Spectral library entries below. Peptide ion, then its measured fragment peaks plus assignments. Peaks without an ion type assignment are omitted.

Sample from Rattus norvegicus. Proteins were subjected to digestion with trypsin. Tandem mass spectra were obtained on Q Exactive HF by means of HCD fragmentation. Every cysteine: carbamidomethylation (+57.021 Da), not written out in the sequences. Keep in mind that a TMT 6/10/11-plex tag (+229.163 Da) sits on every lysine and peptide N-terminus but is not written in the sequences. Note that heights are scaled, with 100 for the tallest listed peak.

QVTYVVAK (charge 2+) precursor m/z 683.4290
mz:101.071 | int:10 | ion:imm. Q,
mz:136.076 | int:27 | ion:imm. Y,
mz:230.171 | int:100 | ion:intact tag,
mz:330.234 | int:10 | ion:a1,
mz:358.229 | int:38 | ion:b1,
mz:376.276 | int:52 | ion:y1,
mz:447.314 | int:22 | ion:y2,
mz:457.297 | int:22 | ion:b2,
mz:546.384 | int:23 | ion:y3,
mz:558.346 | int:15 | ion:b3,
mz:645.452 | int:12 | ion:y4,
mz:674.925 | int:13 | ion:precursor-NH3^2+,
mz:721.412 | int:16 | ion:b4,
mz:808.519 | int:14 | ion:y5,
mz:820.483 | int:17 | ion:b5,
mz:909.570 | int:22 | ion:y6,
mz:919.543 | int:13 | ion:b6,
mz:990.597 | int:9 | ion:b7,
mz:1008.637 | int:15 | ion:y7
Conf.: secure

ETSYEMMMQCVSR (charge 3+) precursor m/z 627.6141
mz:102.055 | int:18 | ion:imm. E,
mz:104.053 | int:85 | ion:imm. M,
mz:136.076 | int:39 | ion:imm. Y,
mz:175.119 | int:40 | ion:y1,
mz:230.171 | int:45 | ion:intact tag,
mz:361.220 | int:11 | ion:y3,
mz:521.250 | int:32 | ion:y4,
mz:547.294 | int:31 | ion:b3,
mz:649.310 | int:49 | ion:y5,
mz:710.357 | int:26 | ion:b4,
mz:780.343 | int:58 | ion:y6,
mz:839.398 | int:100 | ion:b5,
mz:911.394 | int:25 | ion:y7,
mz:970.441 | int:38 | ion:b6
Conf.: secure

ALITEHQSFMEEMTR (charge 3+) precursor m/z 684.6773
mz:101.071 | int:17 | ion:imm. Q,
mz:102.055 | int:13 | ion:imm. E,
mz:110.072 | int:100 | ion:imm. H,
mz:120.081 | int:29 | ion:imm. F,
mz:175.119 | int:37 | ion:y1,
mz:230.170 | int:57 | ion:intact tag,
mz:414.290 | int:12 | ion:b2,
mz:447.766 | int:21 | ion:b6^2+,
mz:511.796 | int:20 | ion:b7^2+,
mz:527.377 | int:14 | ion:b3,
mz:555.318 | int:10 | ion:b8^2+,
mz:628.429 | int:13 | ion:b4,
mz:665.289 | int:9 | ion:y5,
mz:678.999 | int:14 | ion:precursor-NH3^3+,
mz:757.467 | int:51 | ion:b5,
mz:796.331 | int:12 | ion:y6,
mz:894.531 | int:9 | ion:b6,
mz:943.396 | int:15 | ion:y7,
mz:1030.435 | int:40 | ion:y8,
mz:1141.467 | int:8 | ion:y9-NH3,
mz:1158.492 | int:18 | ion:y9
Conf.: probable

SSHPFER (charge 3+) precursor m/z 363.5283
mz:110.072 | int:100 | ion:imm. H,
mz:112.087 | int:7 | ion:imm. R-NH3,
mz:158.093 | int:8 | ion:y1-NH3,
mz:175.120 | int:33 | ion:y1,
mz:230.170 | int:19 | ion:intact tag,
mz:274.645 | int:14 | ion:y4^2+,
mz:304.161 | int:6 | ion:y2,
mz:317.204 | int:7 | ion:b1,
mz:376.239 | int:6 | ion:a2,
mz:386.223 | int:5 | ion:b2-H2O,
mz:404.234 | int:23 | ion:b2,
mz:451.231 | int:26 | ion:y3,
mz:513.298 | int:10 | ion:a3,
mz:523.279 | int:5 | ion:b3-H2O,
mz:541.293 | int:9 | ion:b3,
mz:548.283 | int:26 | ion:y4
Conf.: secure

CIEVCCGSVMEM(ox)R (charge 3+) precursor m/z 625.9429
mz:102.055 | int:19 | ion:imm. E,
mz:133.043 | int:65 | ion:imm. C(cam),
mz:175.120 | int:24 | ion:y1,
mz:230.171 | int:69 | ion:intact tag,
mz:258.156 | int:13 | ion:y2-CH4SO,
mz:451.197 | int:10 | ion:y3,
mz:503.287 | int:26 | ion:b2,
mz:582.238 | int:25 | ion:y4,
mz:617.310 | int:15 | ion:y5-CH4SO,
mz:632.329 | int:100 | ion:b3,
mz:704.338 | int:12 | ion:y6-CH4SO,
mz:731.398 | int:63 | ion:b4,
mz:761.362 | int:38 | ion:y7-CH4SO,
mz:825.367 | int:19 | ion:y7,
mz:891.423 | int:21 | ion:b5,
mz:985.394 | int:13 | ion:y8,
mz:1108.480 | int:21 | ion:b7
Conf.: probable